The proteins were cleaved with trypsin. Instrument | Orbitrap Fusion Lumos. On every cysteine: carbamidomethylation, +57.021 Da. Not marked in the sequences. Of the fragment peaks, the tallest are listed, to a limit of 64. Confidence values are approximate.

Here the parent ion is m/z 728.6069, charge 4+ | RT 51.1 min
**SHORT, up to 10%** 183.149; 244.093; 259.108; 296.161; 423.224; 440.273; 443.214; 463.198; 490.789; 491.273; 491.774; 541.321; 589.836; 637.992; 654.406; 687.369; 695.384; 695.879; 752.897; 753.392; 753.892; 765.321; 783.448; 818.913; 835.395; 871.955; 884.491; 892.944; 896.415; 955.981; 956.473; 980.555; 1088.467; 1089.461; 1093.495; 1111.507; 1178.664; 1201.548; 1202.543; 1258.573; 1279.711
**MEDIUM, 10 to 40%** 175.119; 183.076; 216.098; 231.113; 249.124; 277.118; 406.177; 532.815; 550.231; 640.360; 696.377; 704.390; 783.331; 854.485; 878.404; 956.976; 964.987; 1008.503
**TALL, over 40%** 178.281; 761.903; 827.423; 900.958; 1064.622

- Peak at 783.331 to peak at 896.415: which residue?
  The residue matching the gap of 113.084 is leucine or isoleucine (L/I), residue mass 113.084.

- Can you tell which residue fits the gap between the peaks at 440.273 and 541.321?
  The gap amounts to 101.048; the matching residue is threonine (T) at residue mass 101.048.

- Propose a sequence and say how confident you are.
  EFFGSSQLSQFMDQTNPLAELTHKR
Est. probability: 0.99

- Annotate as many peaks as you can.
  m/z 175.12: y1
m/z 440.27: y3
m/z 541.32: y4
m/z 654.41: y5
m/z 783.45: y6
m/z 854.49: y7
m/z 1064.62: y9
m/z 532.82: y9^2
m/z 1178.66: y10
m/z 589.84: y10^2
m/z 1279.71: y11
m/z 640.36: y11^2
m/z 704.39: y12^2
m/z 761.90: y13^2
m/z 827.42: y14^2
m/z 900.96: y15^2
m/z 964.99: y16^2
m/z 1008.50: y17^2
m/z 277.12: b2
m/z 783.33: b7
m/z 896.42: b8
m/z 1111.51: b10
m/z 1258.57: b11
m/z 695.38: y12-18^2
m/z 695.88: y12-17^2
m/z 752.90: y13-18^2
m/z 753.39: y13-17^2
m/z 818.91: y14-17^2
m/z 955.98: y16-18^2
m/z 956.47: y16-17^2
m/z 259.11: b2-18
m/z 406.18: b3-18
m/z 463.20: b4-18
m/z 550.23: b5-18
m/z 765.32: b7-18
m/z 878.40: b8-18
m/z 1093.50: b10-18
m/z 249.12: a2
m/z 216.10: internal SQ
m/z 244.09: internal DQ
m/z 696.38: y12-17^2 M+1
m/z 753.89: y13-17^2 M+1
m/z 956.98: y16-17^2 M+1

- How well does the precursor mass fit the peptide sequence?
  Calculated m/z: 728.6065; error: +0.5 ppm.

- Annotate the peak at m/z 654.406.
  It is y5 at m/z 654.406: the last 5 residues (LTHKR), charge 1+.

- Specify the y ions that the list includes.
  y1, y3, y4, y5, y6, y7, y9, y10, y11, y12, y13, y14, y15, y16 and y17.

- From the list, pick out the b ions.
  b2, b7, b8, b10 and b11.